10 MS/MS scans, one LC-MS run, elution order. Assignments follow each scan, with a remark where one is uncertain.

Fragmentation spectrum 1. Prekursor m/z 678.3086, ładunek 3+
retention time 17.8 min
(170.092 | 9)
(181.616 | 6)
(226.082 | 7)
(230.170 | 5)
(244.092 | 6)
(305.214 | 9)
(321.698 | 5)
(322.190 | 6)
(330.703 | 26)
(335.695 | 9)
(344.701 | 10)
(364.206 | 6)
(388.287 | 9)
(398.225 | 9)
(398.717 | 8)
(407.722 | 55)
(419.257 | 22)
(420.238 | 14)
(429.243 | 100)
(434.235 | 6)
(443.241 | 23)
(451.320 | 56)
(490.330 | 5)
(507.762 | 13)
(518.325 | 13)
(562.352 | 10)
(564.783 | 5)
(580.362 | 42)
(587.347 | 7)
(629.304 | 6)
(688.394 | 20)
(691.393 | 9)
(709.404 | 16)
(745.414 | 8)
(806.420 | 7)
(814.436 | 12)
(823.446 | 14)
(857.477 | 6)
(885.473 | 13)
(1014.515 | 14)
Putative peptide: (+304.21)-NVS(+79.97)TGS(+79.97)AENEEK(+304.21) 0.85; or (+304.21)-NVST(+79.97)GS(+79.97)AENEEK(+304.21) 0.15
Same sequence; the site is what is uncertain.
Formula: C65[13C]14H133N17[15N]4O36P2
Calculated mass: 2031.9048 Da
Bond coverage: 6 of 11
Protein's organism: Homo sapiens
Measured neutral mass: 2031.904 Da
Order not fixed by the main ion series: S3-E8
Ion assignments for the first candidate: 305.21: cleaved tag; 419.26: b1; 451.32: y1; 490.33: a2; 518.33: b2; 562.35: y2-H2O; 580.36: y2; 587.35: b3-H3PO4; 688.39: b4-H3PO4; 691.39: y3-H2O; 709.40: y3; 745.41: b5-H3PO4; 806.42: y4-NH3; 823.45: y4

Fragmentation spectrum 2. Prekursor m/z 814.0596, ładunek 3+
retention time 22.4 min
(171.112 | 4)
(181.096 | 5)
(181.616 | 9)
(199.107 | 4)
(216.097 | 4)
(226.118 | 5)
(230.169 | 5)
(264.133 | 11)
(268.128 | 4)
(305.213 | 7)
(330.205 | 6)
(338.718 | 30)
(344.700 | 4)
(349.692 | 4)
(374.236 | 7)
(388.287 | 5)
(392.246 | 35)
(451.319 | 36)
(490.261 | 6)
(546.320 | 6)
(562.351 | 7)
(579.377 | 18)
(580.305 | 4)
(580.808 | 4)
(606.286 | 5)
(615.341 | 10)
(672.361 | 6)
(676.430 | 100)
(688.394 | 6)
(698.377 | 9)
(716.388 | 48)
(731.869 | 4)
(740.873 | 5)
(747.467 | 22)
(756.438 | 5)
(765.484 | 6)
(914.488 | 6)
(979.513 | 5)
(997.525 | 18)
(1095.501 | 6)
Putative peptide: (+304.21)-SPGST(+79.97)PTT(+79.97)PTSSQAPQK(+304.21) 0.40; or (+304.21)-SPGS(+79.97)TPTT(+79.97)PTSSQAPQK(+304.21) 0.35; or (+304.21)-SPGS(+79.97)TPTTPTS(+79.97)SQAPQK(+304.21) 0.05
Same sequence; the site is what is uncertain.
Measured neutral mass: 2439.157 Da
Ion assignments for the first candidate: 171.11: internal-PT-CO; 181.10: internal-PT-H2O; 199.11: internal-PT; 216.10: internal-SQ; 226.12: internal-PQ; 305.21: cleaved tag; 330.21: y3-NH3 2+; 338.72: y3 2+; 374.24: y4 2+; 392.25: b1; 451.32: y1; 546.32: b3; 562.35: y2-NH3; 579.38: y2; 615.34: b4-H2O; 676.43: y3; 716.39: b5-H3PO4; 747.47: y4; 914.49: b7-H3PO4; 1095.50: b8-H3PO4

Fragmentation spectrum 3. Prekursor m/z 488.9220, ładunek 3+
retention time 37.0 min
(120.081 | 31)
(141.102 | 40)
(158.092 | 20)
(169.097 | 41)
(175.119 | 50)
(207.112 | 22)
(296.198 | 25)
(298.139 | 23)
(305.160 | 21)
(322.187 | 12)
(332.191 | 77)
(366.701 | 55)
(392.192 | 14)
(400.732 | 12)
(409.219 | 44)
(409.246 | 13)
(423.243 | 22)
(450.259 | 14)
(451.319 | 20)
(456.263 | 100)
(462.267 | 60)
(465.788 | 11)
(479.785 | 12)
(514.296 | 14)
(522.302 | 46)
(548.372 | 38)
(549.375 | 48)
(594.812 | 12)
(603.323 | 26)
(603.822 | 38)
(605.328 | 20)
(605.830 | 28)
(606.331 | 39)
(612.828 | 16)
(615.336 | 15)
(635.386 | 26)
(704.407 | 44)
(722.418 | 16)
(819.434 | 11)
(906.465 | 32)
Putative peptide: (+304.21)-RSDS(+79.97)LLSFR 0.98
Formula: C54[13C]7H103N16[15N]2O21P
Calculated mass: 1463.7458 Da
Bond coverage: 6 of 8
Protein's organism: Homo sapiens
Measured neutral mass: 1463.744 Da
Order not fixed by the main ion series: R1-D3
Ion assignments: 120.08: immonium F; 158.09: y1-NH3; 175.12: y1; 305.16: y2-NH3; 322.19: y2; 332.19: b3 2+; 366.70: b4-H3PO4 2+; 392.19: y3-NH3; 409.22: y3; 423.24: b5-H3PO4 2+; 456.26: precursor-H3PO4 3+; 479.79: b6-H3PO4 2+; 522.30: y4; 635.39: y5; 704.41: y6-H3PO4; 819.43: y7-H3PO4; 906.47: y8-H3PO4

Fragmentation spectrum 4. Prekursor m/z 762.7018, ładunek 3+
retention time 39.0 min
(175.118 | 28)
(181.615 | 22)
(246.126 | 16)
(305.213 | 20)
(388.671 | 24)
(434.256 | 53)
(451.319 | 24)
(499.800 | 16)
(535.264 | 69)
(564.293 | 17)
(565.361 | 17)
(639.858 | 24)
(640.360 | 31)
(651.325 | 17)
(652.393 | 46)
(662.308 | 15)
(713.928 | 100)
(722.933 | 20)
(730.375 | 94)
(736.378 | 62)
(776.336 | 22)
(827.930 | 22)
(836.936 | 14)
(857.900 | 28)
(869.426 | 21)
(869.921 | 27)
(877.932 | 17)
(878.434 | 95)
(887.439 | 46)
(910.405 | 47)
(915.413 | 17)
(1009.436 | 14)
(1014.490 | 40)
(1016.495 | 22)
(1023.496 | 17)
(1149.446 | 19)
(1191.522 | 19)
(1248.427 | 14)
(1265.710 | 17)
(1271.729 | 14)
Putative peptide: (+304.21)-EPPTIRPNS(+79.97)PYDLC(+57.02)SR 0.85
Formula: C89[13C]7H154N25[15N]2O33PS
Calculated mass: 2285.0836 Da
Bond coverage: 5 of 15
Protein's organism: Homo sapiens
Measured neutral mass: 2285.084 Da
Order not fixed by the main ion series: P2-R6, P7-S9, P10-D12, L13-S15
Ion assignments: 175.12: y1; 305.21: cleaved tag; 434.26: b1; 499.80: b6 2+; 535.26: y4; 639.86: b9-H3PO4 2+; 640.36: b9-H3PO4 2+ isotope; 877.93: y15-H3PO4 2+; 910.41: y7

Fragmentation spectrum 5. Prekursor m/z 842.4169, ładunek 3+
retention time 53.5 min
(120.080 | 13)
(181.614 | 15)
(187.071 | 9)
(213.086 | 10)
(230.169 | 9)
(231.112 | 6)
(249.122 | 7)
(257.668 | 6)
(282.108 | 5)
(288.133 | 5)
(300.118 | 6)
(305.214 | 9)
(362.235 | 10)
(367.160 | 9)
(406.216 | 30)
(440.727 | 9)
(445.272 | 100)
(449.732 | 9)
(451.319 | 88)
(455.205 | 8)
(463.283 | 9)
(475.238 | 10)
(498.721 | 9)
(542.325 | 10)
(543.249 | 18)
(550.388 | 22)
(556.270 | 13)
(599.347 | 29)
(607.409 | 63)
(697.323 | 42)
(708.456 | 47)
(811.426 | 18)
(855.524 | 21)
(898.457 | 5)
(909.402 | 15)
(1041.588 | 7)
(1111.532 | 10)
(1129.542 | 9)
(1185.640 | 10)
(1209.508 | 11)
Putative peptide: (+304.21)-GT(+79.97)PGPDSSGSLGSGEFTGVK(+304.21) 0.99
Formula: C93[13C]14H172N23[15N]4O40P
Calculated mass: 2524.2344 Da
Bond coverage: 11 of 19
Protein's organism: Homo sapiens
Measured neutral mass: 2524.229 Da
Order not fixed by the main ion series: P3-G4, P5-D6, S7-L11, G12-S13, G14-E15
Ion assignments: 120.08: immonium F; 187.07: internal-GE; 213.09: internal-PD; 231.11: internal-FT-H2O; 249.12: internal-FT; 282.11: internal-PDS-H2O; 300.12: internal-PDS; 305.21: cleaved tag; 362.24: b1; 367.16: internal-PGPD; 445.27: b2-H3PO4; 451.32: y1; 542.33: b3-H3PO4; 543.25: b2; 550.39: y2; 599.35: b4-H3PO4; 607.41: y3; 697.32: b4; 708.46: y4; 811.43: b6-H3PO4; 855.52: y5; 898.46: b7-H3PO4; 909.40: b6; 1041.59: y7; 1129.54: b10-H3PO4; 1185.64: y9; 1209.51: b10-H2O

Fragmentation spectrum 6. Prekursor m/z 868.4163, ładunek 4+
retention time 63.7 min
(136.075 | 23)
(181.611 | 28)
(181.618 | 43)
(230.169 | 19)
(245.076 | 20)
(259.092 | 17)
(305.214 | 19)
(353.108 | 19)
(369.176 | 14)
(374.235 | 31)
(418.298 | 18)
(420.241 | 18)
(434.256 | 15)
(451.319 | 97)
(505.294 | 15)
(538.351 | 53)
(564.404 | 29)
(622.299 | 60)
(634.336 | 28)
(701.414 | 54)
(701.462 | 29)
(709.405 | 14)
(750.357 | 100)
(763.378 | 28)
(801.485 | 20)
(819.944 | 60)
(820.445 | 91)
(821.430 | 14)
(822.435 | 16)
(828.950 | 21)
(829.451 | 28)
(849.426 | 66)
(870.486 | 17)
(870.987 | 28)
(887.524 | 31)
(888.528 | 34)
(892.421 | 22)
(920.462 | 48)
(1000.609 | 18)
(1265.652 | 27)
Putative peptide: (+304.21)-DSDQVAQSDGEES(+79.97)PAAEEQLLGEHIK(+304.21) 0.65; or (+304.21)-DSDQVAQS(+79.97)DGEESPAAEEQLLGEHIK(+304.21) 0.25
Same sequence; the site is what is uncertain.
Protein's organism: Homo sapiens
Measured neutral mass: 3469.636 Da
Ion assignments for the first candidate: 305.21: cleaved tag; 369.18: internal-PAAE; 420.24: b1; 451.32: y1; 564.40: y2; 622.30: b3; 701.46: y3; 750.36: b4; 821.43: a5; 849.43: b5; 887.52: y5; 888.53: y5 isotope; 920.46: b6; 1000.61: y6

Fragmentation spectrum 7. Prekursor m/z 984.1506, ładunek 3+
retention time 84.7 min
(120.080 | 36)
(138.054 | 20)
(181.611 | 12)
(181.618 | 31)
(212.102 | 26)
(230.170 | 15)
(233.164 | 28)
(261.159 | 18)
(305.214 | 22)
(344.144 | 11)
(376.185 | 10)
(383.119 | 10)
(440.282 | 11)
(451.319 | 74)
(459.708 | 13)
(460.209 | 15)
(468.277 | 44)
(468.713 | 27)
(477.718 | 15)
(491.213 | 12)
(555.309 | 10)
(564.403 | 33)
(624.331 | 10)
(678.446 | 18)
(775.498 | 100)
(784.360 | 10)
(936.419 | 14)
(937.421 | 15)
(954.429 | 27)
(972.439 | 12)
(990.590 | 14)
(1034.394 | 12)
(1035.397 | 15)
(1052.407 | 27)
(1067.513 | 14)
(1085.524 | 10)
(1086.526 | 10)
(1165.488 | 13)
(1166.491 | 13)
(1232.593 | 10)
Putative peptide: (+304.21)-YSS(+79.97)C(+57.02)STIFLDDSTVSQPNLK(+304.21) 0.80; or (+304.21)-YSSC(+57.02)S(+79.97)TIFLDDSTVSQPNLK(+304.21) 0.15
Same sequence; the site is what is uncertain.
Protein's organism: Homo sapiens
Measured neutral mass: 2949.430 Da
Ion assignments for the first candidate: 120.08: immonium F; 212.10: internal-PN; 233.16: internal-IF-CO; 261.16: internal-IF; 305.21: cleaved tag; 344.14: internal-LDD; 376.19: internal-FLD; 440.28: a1; 451.32: y1; 468.28: b1; 491.21: internal-FLDD; 555.31: b2; 564.40: y2; 624.33: b3-H3PO4; 678.45: y3; 775.50: y4; 784.36: b4-H3PO4; 972.44: b6-H3PO4; 990.59: y6; 1052.41: b6-H2O; 1085.52: b7-H3PO4; 1086.53: b7-H3PO4 isotope; 1165.49: b7-H2O; 1166.49: b7-H2O isotope; 1232.59: b8-H3PO4

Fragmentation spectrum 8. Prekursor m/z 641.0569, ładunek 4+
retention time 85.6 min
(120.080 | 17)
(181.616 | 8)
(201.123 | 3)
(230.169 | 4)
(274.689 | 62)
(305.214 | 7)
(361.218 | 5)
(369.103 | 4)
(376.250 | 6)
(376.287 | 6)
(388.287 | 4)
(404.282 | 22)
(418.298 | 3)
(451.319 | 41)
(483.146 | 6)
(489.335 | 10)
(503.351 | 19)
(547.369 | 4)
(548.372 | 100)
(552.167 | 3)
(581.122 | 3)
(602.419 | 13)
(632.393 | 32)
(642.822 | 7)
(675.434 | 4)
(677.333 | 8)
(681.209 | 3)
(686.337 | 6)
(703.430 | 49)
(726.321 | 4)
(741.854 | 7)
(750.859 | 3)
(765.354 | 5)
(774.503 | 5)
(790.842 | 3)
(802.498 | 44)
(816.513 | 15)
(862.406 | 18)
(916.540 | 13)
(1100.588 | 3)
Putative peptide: (+304.21)-VVEAVNSDS(+79.97)DS(+79.97)EFGIPK(+304.21) 0.35; or (+304.21)-VVEAVNS(+79.97)DSDS(+79.97)EFGIPK(+304.21) 0.35; or (+304.21)-VVEAVNS(+79.97)DS(+79.97)DSEFGIPK(+304.21) 0.30
Same sequence; the site is what is uncertain.
Protein's organism: Homo sapiens
Measured neutral mass: 2560.198 Da
Ion assignments for the first candidate: 120.08: immonium F; 274.69: y2 2+; 305.21: cleaved tag; 376.29: a1; 404.28: b1; 451.32: y1; 503.35: b2; 548.37: y2; 632.39: b3; 675.43: a4; 703.43: b4; 774.50: a5; 802.50: b5; 916.54: b6; 1100.59: b8-H2O

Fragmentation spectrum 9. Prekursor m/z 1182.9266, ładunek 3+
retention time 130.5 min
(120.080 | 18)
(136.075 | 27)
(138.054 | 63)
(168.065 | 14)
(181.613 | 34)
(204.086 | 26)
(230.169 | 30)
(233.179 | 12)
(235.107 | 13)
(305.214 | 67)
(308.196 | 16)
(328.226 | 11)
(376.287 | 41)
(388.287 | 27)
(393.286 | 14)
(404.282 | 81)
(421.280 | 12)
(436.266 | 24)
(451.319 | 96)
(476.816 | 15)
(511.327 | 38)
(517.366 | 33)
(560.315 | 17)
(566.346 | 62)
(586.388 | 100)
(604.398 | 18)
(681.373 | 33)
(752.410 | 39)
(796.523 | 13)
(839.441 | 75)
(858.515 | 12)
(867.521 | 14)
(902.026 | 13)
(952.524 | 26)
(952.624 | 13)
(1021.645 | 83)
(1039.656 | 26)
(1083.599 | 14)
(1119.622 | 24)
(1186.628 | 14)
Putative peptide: (+304.21)-VLS(+79.97)PLRS(+79.97)PPLIGSESAYESFLSADDK(+304.21) 0.75; or (+304.21)-VLS(+79.97)PLRSPPLIGSES(+79.97)AYESFLSADDK(+304.21) 0.10; or (+304.21)-VLS(+79.97)PLRSPPLIGS(+79.97)ESAYESFLSADDK(+304.21) 0.10
Same sequence; the site is what is uncertain.
Protein's organism: Homo sapiens
Measured neutral mass: 3545.758 Da
Ion assignments for the first candidate: 120.08: immonium F; 136.08: immonium Y; 235.11: internal-AY; 305.21: cleaved tag; 308.20: internal-PPL; 376.29: a1; 404.28: b1; 421.28: internal-PPLI; 451.32: y1; 476.82: b6-H3PO4 2+; 517.37: b2; 560.32: b7-H3PO4 2+; 566.35: y2; 586.39: b3-H3PO4; 681.37: y3; 752.41: y4; 796.52: b5-H3PO4; 839.44: y5; 952.52: y6; 952.62: b6-H3PO4; 1119.62: b7-H3PO4; 1186.63: y8

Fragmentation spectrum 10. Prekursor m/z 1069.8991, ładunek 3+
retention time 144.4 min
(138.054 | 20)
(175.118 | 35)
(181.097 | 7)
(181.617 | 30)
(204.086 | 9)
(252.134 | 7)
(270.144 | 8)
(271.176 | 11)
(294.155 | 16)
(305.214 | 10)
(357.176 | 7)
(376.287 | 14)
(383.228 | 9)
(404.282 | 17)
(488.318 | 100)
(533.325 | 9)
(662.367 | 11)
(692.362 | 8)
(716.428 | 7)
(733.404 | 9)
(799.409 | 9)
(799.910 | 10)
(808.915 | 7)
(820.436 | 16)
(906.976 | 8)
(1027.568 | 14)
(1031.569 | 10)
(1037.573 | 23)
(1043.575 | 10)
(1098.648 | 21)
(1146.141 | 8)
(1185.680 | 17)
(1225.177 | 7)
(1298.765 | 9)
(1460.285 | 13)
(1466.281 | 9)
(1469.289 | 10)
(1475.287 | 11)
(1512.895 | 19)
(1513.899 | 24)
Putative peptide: (+304.21)-VEEASPGRPSS(+79.97)VDTLLSPTALIDSILR 0.60; or (+304.21)-VEEASPGRPS(+79.97)SVDTLLSPTALIDSILR 0.35
Same sequence; the site is what is uncertain.
Protein's organism: Homo sapiens
Measured neutral mass: 3206.675 Da
Ion assignments for the first candidate: 175.12: y1; 252.13: internal-PTA-H2O; 270.14: internal-PTA; 271.18: y2-NH3; 305.21: cleaved tag; 357.18: internal-SPTA; 376.29: a1; 383.23: internal-PTAL; 404.28: b1; 488.32: y4; 533.33: b2; 662.37: b3; 692.36: b11-H3PO4 2+; 716.43: y6; 733.40: b4; 799.41: b13-H3PO4 2+; 799.91: b13-H3PO4 2+ isotope; 820.44: b5; 1098.65: y10; 1185.68: y11; 1298.77: y12; 1512.90: y14; 1513.90: y14 isotope

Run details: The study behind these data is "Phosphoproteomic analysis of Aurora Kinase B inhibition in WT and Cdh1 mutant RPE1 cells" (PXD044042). Material from Homo sapiens was analysed. The sample: strain: RPE1; material: cells; tmt mix: wild type and Cdh1 mutant, barasertib and untreated. Proteins were digested with trypsin. MS2 spectra: HCD, acquired on Orbitrap Eclipse.